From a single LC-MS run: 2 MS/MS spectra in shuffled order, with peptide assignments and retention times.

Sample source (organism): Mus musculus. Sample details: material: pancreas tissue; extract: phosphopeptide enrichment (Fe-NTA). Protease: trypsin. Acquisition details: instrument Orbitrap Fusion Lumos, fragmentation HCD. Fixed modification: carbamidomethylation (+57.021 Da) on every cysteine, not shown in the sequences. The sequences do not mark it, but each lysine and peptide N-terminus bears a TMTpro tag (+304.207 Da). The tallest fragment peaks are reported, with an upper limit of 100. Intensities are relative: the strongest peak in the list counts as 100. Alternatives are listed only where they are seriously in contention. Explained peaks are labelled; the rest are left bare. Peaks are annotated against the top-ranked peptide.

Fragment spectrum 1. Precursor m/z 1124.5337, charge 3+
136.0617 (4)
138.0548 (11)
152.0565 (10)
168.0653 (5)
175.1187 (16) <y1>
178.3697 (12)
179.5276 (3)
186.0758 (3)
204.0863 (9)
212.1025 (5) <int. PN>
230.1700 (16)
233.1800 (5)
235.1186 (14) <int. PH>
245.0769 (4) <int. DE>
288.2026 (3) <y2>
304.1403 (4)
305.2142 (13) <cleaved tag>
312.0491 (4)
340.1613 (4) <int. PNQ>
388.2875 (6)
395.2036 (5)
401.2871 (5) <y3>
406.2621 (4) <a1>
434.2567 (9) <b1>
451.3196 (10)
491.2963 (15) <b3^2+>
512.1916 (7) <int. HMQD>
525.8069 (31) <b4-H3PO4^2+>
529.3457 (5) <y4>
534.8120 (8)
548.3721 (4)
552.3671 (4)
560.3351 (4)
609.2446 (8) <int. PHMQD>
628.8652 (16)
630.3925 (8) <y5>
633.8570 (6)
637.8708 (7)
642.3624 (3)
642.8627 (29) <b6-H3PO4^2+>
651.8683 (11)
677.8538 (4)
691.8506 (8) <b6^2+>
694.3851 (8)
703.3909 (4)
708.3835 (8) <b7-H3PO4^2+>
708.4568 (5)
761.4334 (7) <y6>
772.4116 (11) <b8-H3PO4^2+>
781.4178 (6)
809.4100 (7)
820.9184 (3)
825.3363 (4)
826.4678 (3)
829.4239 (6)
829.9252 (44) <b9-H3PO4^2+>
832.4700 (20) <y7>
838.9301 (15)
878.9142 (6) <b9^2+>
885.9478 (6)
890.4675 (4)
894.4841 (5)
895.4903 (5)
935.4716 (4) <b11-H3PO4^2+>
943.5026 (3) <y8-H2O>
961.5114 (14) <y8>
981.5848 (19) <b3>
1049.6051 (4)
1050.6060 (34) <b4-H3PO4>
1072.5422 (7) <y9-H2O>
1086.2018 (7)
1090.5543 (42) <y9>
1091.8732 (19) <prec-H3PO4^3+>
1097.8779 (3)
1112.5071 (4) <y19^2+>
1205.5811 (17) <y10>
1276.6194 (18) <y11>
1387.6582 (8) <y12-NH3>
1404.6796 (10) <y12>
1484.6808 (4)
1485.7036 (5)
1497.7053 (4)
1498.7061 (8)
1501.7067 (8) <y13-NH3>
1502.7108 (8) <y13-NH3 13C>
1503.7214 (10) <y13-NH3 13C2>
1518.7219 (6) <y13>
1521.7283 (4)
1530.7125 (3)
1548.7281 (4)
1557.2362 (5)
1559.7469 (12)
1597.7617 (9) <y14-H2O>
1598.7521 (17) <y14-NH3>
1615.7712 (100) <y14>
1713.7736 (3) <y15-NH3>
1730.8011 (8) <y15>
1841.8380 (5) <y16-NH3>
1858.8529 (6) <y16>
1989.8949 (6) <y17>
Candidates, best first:
  EKDS[Phospho]PHMQDPNQADEEAMTQIIR [very strong, 99%]
RT (min): 100.8

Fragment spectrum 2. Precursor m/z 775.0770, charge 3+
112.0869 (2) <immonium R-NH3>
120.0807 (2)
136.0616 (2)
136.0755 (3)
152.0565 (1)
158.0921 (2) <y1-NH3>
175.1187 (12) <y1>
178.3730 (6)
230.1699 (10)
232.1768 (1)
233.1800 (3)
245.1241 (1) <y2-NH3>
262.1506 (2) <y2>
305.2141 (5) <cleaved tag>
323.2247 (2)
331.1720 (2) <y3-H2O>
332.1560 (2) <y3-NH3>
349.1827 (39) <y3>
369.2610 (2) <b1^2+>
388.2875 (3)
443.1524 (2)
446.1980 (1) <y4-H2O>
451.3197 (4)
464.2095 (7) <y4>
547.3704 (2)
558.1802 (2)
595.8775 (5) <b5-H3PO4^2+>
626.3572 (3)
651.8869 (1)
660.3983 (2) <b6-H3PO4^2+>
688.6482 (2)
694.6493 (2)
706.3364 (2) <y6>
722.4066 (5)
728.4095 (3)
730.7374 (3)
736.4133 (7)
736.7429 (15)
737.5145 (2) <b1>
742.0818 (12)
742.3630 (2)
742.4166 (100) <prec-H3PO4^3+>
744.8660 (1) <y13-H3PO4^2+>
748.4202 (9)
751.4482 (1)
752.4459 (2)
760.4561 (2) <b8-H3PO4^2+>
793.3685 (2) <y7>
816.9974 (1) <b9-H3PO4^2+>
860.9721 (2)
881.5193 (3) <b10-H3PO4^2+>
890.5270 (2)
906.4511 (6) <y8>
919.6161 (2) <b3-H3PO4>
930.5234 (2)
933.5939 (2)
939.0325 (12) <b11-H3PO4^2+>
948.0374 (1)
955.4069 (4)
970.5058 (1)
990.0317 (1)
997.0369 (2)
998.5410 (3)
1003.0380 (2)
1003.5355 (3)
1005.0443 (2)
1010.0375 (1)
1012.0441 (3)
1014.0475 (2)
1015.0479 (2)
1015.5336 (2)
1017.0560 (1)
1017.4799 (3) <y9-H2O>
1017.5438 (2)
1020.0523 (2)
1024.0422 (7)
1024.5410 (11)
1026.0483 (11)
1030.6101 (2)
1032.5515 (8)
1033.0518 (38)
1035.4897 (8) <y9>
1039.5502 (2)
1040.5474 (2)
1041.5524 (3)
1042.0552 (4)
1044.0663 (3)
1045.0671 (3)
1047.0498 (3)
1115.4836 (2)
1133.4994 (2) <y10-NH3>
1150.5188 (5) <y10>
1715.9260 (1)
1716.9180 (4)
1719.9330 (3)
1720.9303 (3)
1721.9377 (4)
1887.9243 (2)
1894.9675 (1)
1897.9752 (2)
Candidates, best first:
  KIS[Phospho]RDELSLEDSSR [very strong, 99%]
RT (min): 80.2